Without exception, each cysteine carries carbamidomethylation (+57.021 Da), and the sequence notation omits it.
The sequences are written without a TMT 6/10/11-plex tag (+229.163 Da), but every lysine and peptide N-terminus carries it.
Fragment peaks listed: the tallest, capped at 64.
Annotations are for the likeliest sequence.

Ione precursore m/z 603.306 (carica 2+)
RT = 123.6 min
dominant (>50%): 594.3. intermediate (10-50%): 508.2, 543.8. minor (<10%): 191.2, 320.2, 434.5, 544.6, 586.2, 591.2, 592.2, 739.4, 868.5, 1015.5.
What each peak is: {"y2 +AT": 191.2, "b5": 739.4, "b6 +E": 868.5, "b7 +F": 1015.5, "y3-H2O": 320.2, "precursor-H2O^2": 594.3}
Plausible peptides:
#1 GFAYAEFAT | 0.95
PTMs: only the fixed ones
Molecular formula: C55[13C]4H81N10[15N]O16
Matched intensity: 63%
Bond coverage: 3 of 8
Protein: Nucleolin S homeolog (PAPYR_8034, A0ABQ8UBH7)
Position in protein: 303-311
Taxon: Paratrimastix pyriformis
Peptide ends: one end was not made by the enzyme

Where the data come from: Organism(s): Paratrimastix pyriformis. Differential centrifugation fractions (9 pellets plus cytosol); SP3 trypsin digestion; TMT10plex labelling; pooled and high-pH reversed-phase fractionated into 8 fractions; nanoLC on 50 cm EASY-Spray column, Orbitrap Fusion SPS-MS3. The sample: material: cells; tmt channels: differential centrifugation subcellular fractions (LOPIT). The peptides come from proteins digested with trypsin. Instrument: Orbitrap Fusion, CID. Fragment masses are of low resolution, good to about 0.5 m/z.